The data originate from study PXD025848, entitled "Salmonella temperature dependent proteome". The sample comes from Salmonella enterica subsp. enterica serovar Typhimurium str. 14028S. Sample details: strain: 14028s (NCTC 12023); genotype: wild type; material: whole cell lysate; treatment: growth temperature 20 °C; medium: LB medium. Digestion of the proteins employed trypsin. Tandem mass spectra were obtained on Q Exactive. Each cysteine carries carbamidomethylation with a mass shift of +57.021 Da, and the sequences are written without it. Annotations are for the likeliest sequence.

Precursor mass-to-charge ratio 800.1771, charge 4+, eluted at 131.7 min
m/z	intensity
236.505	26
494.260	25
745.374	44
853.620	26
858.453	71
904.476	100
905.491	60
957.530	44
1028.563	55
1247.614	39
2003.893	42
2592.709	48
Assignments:
494.260,y(4)
904.476,y(8)
1247.614,y(11) +EDV
745.374,b(7)
858.453,b(8) +I
957.530,b(9) +V
1028.563,b(10) +A
Top candidate: KDTGTIEIVAPLSGEIVNIEDVPDVVFAEK
Confidence: 60%
Other possibilities: something else (40%)
Neutral mass: 3196.679 Da